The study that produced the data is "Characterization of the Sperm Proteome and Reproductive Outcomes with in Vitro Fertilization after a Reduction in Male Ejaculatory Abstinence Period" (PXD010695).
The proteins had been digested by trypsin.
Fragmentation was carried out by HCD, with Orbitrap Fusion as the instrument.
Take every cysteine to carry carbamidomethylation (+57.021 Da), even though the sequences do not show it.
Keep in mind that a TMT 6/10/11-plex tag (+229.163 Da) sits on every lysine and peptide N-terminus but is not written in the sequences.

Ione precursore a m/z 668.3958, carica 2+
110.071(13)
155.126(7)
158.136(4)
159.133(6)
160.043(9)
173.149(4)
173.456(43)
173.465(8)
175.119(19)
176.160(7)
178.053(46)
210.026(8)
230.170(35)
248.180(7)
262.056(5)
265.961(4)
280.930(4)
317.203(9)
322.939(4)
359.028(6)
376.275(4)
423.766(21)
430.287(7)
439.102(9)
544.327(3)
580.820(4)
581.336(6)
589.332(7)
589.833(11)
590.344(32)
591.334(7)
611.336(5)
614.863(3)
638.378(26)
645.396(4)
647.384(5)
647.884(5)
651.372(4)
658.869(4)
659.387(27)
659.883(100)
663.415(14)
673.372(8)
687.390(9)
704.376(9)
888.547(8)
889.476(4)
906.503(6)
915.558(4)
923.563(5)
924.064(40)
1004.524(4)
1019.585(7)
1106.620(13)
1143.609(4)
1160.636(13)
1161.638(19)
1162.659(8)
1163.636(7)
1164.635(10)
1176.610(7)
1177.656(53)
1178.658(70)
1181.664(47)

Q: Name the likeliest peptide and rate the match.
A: SLNEMKR
Conf.: highly likely, 90%
Could also be: none close

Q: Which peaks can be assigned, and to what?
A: 175.119 is y1, 663.415 is y3, 906.503 is y5, 1019.585 is y6, 317.203 is b1, 430.287 is b2, 544.327 is b3, 673.372 is b4, 581.336 is b6^2, 889.476 is y5-NH3, 659.387 is parent-H2O^2, 659.883 is parent-NH3^2, 230.170 is cleaved tag

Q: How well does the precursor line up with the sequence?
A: Theoretical m/z 668.3946; mass error +1.8 ppm.

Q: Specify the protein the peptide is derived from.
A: Polyunsaturated fatty acid lipoxygenase ALOX15B (ALOX15B, O15296), residues 209 to 215; the same sequence is also encoded elsewhere (other genes: 1).

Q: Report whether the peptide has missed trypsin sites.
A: 1; cleavage was missed after K6.

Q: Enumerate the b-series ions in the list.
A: b1, b2, b3, b4 and b6.